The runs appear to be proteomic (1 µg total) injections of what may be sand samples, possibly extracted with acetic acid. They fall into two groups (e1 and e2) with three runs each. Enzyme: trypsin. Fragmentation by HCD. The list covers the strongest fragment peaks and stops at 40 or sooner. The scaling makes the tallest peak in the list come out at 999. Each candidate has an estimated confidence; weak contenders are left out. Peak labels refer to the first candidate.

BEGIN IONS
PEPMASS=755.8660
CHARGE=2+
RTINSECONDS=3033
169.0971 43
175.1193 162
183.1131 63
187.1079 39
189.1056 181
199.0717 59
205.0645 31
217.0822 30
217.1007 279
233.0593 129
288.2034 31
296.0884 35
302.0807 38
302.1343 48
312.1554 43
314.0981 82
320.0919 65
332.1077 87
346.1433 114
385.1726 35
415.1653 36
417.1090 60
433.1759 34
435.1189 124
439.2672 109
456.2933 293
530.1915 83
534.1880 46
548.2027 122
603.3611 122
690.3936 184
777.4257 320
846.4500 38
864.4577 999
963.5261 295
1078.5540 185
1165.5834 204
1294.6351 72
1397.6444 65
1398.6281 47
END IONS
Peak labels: 169.0971 = internal-PA, 175.1193 = y(1), 187.1079 = internal-VS, 189.1056 = a(2), 199.0717 = internal-ES-H2O, 205.0645 = internal-CE-CO, 217.0822 = internal-ES, 217.1007 = b(2), 233.0593 = internal-CE, 288.2034 = y(2), 302.0807 = internal-CES-H2O, 302.1343 = internal-SDV, 314.0981 = internal-ESD-H2O, 320.0919 = internal-CES, 332.1077 = internal-ESD, 346.1433 = b(3), 415.1653 = b(4)-H2O, 433.1759 = b(4), 435.1189 = internal-CESD, 439.2672 = y(4)-NH3, 456.2933 = y(4), 530.1915 = b(5)-H2O, 548.2027 = b(5), 603.3611 = y(5), 690.3936 = y(6), 777.4257 = y(7), 846.4500 = y(8)-H2O, 864.4577 = y(8), 963.5261 = y(9), 1078.5540 = y(10), 1165.5834 = y(11), 1294.6351 = y(12), 1397.6444 = y(13)
Peptide: LCESDVSSSFPALR
Certainty: 0.99
Not ruled out: none close
PTMs: none
Calculated mass: 1509.7133 Da
Matched intensity: 93%
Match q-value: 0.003
Neutral mass: 1509.717 Da